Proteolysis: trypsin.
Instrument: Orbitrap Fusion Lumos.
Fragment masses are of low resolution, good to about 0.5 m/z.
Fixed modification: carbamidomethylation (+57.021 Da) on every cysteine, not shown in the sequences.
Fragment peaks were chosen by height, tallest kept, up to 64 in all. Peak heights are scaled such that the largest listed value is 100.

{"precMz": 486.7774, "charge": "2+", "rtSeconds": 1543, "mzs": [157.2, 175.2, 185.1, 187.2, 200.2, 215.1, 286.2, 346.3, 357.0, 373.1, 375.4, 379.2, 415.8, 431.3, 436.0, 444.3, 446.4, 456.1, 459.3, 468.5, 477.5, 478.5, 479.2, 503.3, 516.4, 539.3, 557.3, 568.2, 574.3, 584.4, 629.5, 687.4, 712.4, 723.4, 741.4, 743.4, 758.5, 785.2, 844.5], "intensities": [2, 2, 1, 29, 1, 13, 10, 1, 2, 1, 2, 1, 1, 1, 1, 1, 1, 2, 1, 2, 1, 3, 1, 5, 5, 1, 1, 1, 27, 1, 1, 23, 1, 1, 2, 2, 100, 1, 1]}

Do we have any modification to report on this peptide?
Nope.

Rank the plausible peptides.
1. TIAIAQAER, near certain, 99%

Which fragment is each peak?
503.3: y4; 574.3: y5; 687.4: y6; 758.5: y7; 215.1: b2; 286.2: b3; 157.2: y1-H2O; 741.4: y7-NH3; 187.2: a2

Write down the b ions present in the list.
b2 and b3.

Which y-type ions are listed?
y4, y5, y6 and y7.